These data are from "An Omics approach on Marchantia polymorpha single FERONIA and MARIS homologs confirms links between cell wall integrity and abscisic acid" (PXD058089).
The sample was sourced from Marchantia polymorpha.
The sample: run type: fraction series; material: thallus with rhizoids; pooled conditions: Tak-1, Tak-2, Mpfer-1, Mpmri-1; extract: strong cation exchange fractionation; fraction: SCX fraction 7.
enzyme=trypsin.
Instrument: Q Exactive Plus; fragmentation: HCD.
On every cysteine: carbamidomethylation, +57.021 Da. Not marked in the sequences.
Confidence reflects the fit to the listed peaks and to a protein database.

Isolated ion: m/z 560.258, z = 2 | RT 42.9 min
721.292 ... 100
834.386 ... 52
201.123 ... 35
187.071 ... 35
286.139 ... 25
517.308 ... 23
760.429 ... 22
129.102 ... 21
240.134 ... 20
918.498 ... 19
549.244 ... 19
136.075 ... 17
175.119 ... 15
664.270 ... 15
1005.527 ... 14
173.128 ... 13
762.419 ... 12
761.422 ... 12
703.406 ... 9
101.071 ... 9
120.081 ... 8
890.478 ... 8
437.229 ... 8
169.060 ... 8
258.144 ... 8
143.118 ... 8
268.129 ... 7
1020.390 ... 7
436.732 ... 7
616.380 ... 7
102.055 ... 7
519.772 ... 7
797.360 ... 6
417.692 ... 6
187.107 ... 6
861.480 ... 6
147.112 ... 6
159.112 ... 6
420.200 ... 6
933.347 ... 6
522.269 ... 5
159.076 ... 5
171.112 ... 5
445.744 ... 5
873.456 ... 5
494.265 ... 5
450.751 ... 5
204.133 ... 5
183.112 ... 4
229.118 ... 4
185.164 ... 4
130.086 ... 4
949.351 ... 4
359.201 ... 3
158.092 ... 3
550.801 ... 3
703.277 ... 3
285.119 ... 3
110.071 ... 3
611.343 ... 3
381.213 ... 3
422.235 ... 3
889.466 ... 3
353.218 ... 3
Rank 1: EGVLGDENMR
ID confidence: 99%
Monoisotopic mass: 1118.5026 Da; Measured neutral mass: 1118.501 Da; Order taken from the database: E1-G2, N8-M9
Assigned peaks: a1 102.055, internal-LG-CO 143.118, y1-NH3 158.092, a2 159.076, b2-H2O 169.060, internal-LG 171.112, y1 175.119, b2 187.071, a3 258.144, b3-H2O 268.129, b3 286.139, b4-H2O 381.213, y7(2+) 417.692, y3 420.200, y4 549.244, y5 664.270, y6-H2O 703.277, y6 721.292